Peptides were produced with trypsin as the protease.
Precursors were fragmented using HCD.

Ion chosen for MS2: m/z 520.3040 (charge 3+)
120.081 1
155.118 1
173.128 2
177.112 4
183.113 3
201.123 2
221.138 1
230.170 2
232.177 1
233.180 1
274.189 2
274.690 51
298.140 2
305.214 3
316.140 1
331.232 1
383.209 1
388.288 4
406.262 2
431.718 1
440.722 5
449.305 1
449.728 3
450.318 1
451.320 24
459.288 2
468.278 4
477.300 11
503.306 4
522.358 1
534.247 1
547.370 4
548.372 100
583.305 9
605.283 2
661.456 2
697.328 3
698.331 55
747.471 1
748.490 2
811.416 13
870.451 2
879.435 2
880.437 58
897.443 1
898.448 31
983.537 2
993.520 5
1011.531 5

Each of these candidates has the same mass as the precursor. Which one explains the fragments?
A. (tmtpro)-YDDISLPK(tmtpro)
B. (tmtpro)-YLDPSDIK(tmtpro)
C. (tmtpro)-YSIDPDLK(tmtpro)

A, peptide (tmtpro)-YDDISLPK(tmtpro). b and y ions matched: 12 for A, 2 for B and 2 for C.

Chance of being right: 0.99
Marked peaks:
| m/z | ion |
|---|---|
| 548.37 | y2 |
| 880.44 | b5-H2O |
| 698.33 | b3 |
| 274.69 | y2^2 |
| 898.45 | b5 |
| 451.32 | y1 |
| 811.42 | b4 |
| 583.31 | b2 |
| 993.52 | b6-H2O |
| 1011.53 | b6 |
| 468.28 | b1 |
| 305.21 | tag ion |
| 183.11 | internal IS-H2O |
| 173.13 | internal IS-CO |
| 748.49 | y4 |
| 983.54 | a6 |
| 870.45 | a5 |
| 201.12 | internal IS |
| 661.46 | y3 |
| 331.23 | y3^2 |